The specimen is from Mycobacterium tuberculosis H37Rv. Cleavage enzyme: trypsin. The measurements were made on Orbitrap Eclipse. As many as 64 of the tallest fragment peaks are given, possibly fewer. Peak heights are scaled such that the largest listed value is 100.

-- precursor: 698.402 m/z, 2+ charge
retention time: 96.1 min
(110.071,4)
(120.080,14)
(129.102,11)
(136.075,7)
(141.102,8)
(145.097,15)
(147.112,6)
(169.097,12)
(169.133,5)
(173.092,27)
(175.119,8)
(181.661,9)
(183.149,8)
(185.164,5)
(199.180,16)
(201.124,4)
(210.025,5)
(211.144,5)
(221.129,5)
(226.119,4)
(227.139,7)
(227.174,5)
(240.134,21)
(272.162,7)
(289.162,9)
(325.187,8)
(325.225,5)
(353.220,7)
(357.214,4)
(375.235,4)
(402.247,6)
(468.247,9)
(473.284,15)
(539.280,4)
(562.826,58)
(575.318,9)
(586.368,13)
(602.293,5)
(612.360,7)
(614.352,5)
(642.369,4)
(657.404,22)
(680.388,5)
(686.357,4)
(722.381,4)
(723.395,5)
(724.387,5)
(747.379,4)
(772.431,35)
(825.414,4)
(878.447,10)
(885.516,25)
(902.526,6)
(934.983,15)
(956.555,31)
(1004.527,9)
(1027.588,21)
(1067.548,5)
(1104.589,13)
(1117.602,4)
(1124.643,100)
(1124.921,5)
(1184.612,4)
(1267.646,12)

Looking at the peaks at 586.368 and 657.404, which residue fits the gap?
For a gap of 71.036, the match is alanine (A), with residue mass 71.037.

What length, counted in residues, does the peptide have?
Residue count: 15.

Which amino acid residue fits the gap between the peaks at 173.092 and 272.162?
Measured gap 99.070 versus residue mass 99.068: a match to valine (V).

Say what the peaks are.
141.102 [internal-PA-CO], 145.097 [a2+], 169.097 [internal-PA], 173.092 [b2+], 175.119 [y1+], 240.134 [internal-PAA], 272.162 [b3+], 289.162 [y3+], 353.220 [internal-PAAL], 402.247 [y4+], 468.247 [internal-PAALD], 473.284 [y5+], 539.280 [internal-PAALDA], 562.826 [y12++], 586.368 [y6+], 612.360 [y13++], 657.404 [y7+], 772.431 [y8+], 885.516 [y9+], 956.555 [y10+], 1027.588 [y11+], 1124.643 [y12+]

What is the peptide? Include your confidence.
- TAVPAALDALAIGGR: high

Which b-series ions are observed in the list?
b2 and b3.

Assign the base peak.
m/z 1124.643 is y12+: the last 12 residues (PAALDALAIGGR), charge 1+.